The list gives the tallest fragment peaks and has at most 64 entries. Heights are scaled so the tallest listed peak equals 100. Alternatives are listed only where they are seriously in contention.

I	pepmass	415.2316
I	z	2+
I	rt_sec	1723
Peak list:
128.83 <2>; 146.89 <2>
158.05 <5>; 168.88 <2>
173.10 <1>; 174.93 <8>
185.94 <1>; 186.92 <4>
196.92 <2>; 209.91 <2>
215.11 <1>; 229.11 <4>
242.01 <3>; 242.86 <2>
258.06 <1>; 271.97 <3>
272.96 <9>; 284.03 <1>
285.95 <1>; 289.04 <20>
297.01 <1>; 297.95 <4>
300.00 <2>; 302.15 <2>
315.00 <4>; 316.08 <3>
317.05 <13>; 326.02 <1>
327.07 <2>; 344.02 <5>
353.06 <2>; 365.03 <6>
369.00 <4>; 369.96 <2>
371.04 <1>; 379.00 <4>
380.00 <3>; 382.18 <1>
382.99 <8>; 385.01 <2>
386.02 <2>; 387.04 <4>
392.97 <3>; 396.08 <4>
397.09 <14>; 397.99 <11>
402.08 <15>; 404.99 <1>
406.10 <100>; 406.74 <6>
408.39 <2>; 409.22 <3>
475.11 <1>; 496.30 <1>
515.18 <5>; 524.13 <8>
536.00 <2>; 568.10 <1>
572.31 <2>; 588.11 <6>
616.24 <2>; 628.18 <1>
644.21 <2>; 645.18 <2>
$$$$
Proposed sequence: QGELLNR [confident, 99%]
PTMs: none
Elemental formula: C34H60N12O12
Theoretical neutral mass: 828.4454 Da
Mass error: +4.0 ppm
Explained intensity: 49%
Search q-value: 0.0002
Protein's organism: Escherichia coli
Stretches of unproven order: Q1-G2
Fragment assignments: 174.93 (y1); 271.97 (y2-NH3); 289.04 (y2); 297.95 (b3-NH3); 315.00 (b3); 402.08 (y3); 406.10 (p-H2O^2+); 515.18 (y4); 524.13 (b5-NH3); 644.21 (y5)

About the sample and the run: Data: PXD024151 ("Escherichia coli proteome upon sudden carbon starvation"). Sample source (organism): Escherichia coli. The study compares the proteome of Escherichia coli in exponential growth in LB with cells that were suddenly shifted to carbon-free M9 salts for 4 hours. Each condition has two biological replicates, analysed label-free. Recorded for this sample: material: cells. Enzyme used for proteolysis: trypsin. Acquisition: CID on LTQ Orbitrap Elite. Fragment masses are of low resolution, good to about 0.5 m/z.